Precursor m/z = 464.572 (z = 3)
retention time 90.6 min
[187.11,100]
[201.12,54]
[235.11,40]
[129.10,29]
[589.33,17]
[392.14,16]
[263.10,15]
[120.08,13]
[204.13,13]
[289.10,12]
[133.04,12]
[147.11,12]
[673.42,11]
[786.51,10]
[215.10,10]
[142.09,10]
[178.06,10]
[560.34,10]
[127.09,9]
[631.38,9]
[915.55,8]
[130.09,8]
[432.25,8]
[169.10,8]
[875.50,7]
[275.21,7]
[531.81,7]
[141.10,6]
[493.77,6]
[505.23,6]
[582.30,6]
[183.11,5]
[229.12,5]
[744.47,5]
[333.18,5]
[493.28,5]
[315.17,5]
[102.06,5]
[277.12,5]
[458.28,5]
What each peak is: 102.06 -> immonium E, 129.10 -> y1-18, 130.09 -> y1-17, 133.04 -> immonium C(cam), 147.11 -> y1, 201.12 -> a2, 229.12 -> b2, 275.21 -> y2, 493.28 -> y8-18^2+, 493.77 -> y8-17^2+, 582.30 -> y9^2+, 631.38 -> y5, 744.47 -> y6, 875.50 -> y7
Leading candidate: DLC(+57.02)QMIENIKK
Probability correct: 99%
Other possibilities: nothing close
Mods: carbamidomethylation on C3
Explained intensity: 32%
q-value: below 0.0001
From protein: Caprin-1 dimerization domain-containing protein (NEMVEDRAFT_v1g245801, A7SK30)
Protein positions: 214-224
Taxon: Nematostella vectensis
Observed mass: 1390.694 Da
Stretches of unproven order: D1-L2, C3-Q4, E7-I9

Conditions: The material is from Nematostella vectensis. Digestion enzyme: trypsin. Recorded with HCD fragmentation (instrument: Q Exactive).